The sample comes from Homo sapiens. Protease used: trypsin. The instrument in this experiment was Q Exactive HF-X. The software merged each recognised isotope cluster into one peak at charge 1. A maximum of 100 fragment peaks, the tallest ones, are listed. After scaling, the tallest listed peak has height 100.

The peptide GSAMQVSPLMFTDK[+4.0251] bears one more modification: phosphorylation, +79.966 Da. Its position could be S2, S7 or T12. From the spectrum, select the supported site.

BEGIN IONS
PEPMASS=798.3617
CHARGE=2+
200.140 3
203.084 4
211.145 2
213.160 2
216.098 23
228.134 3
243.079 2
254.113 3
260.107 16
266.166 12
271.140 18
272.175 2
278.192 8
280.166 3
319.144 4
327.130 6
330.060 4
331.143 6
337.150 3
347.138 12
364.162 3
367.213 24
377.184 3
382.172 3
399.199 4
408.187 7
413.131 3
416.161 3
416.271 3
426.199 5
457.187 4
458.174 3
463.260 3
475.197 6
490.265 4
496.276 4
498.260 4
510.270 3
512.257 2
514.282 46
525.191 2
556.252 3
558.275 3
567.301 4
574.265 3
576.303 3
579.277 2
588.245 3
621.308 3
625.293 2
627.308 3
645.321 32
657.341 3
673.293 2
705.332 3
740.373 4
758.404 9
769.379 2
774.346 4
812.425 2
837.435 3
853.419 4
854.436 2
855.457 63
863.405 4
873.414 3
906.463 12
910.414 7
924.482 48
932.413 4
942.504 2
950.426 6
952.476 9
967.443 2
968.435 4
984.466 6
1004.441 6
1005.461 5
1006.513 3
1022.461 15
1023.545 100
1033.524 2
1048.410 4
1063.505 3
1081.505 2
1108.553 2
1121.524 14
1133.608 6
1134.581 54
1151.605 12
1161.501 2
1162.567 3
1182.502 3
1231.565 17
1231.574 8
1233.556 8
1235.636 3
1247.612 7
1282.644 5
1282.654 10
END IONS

S7 bears the modification, and the peptide is GSAMQVS[+79.9663]PLMFTDK[+4.0251]. S7 accounts for b3 at 216.098, y8 at 1022.461 and y9 at 1121.524, which S2 cannot do. S7, not T12, is consistent with y4 at 514.282, y5 at 645.321 and y7 at 855.457.

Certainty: 99%
Peak labels: 1023.545 (y9-H3PO4) | 855.457 (y7) | 924.482 (y8-H3PO4) | 514.282 (y4) | 645.321 (y5) | 367.213 (y3) | 216.098 (b3) | 260.107 (int(MQ)) | 1022.461 (y8) | 1121.524 (y9) | 347.138 (b4) | 266.166 (y2) | 1151.605 (y10-H3PO4) | 758.404 (y6) | 1231.574 (y10-H2O) | 984.466 (b10-H3PO4) | 331.143 (int(AMQ)) | 475.197 (b5) | 1004.441 (y8-H2O) | 1282.644 (y11-H3PO4) | 203.084 (int(AM)) | 496.276 (y4-H2O) | 457.187 (b5-H2O) | 319.144 (a4) | 853.419 (b9-H3PO4) | 705.332 (int(PLMFTD)) | 200.140 (int(QV-CO)) | 556.252 (b6-H2O) | 627.308 (y5-H2O) | 576.303 (y10-H3PO4++) | 228.134 (int(QV)) | 574.265 (b6) | 458.174 (b5-NH3) | 211.145 (int(PL)) | 625.293 (y10++)